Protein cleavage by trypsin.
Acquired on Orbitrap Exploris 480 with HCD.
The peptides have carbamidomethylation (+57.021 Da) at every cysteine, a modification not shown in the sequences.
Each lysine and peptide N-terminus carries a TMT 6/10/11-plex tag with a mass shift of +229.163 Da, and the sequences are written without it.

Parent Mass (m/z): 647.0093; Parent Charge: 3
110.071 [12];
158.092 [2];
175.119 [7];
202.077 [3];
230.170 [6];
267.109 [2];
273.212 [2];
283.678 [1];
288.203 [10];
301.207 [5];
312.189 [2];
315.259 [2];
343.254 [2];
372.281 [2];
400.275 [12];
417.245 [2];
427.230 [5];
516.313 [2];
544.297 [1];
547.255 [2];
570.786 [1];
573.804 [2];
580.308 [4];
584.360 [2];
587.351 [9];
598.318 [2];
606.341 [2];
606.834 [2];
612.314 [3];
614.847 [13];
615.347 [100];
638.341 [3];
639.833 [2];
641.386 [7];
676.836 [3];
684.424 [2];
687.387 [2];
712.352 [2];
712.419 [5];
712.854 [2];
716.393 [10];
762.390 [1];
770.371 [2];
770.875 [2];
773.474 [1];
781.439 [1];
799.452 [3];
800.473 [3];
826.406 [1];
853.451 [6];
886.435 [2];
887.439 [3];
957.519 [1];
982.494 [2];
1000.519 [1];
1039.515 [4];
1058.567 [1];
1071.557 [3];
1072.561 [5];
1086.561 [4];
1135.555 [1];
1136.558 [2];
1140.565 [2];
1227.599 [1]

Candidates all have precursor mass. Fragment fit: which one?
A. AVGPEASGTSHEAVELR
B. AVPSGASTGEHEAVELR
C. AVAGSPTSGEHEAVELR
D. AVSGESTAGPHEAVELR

Option B. The b and y ion matches total 16 for A, 26 for B, 21 for C and 16 for D.

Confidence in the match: high, 99%
Ions assigned: 175.119: y1, 288.203: y2, 417.245: y3, 516.313: y4, 587.351: y5, 716.393: y6, 853.451: y7, 427.230: y7(2+), 982.494: y8, 1039.515: y9, 1140.565: y10, 570.786: y10(2+), 1227.599: y11, 770.371: y15(2+), 301.207: b1, 400.275: b2, 584.360: b4, 641.386: b5, 712.419: b6, 799.452: b7, 957.519: b9, 1086.561: b10, 612.314: b11(2+), 676.836: b12(2+), 712.352: b13(2+), 826.406: b15(2+), 158.092: y1-NH3, 781.439: b7-H2O, 273.212: a1, 372.281: a2, 684.424: a6, 1058.567: a10, 267.109: int. EH, 110.071: immonium H, 230.170: intact tag, 712.854: b13(2+) iso1, 770.875: y15(2+) iso1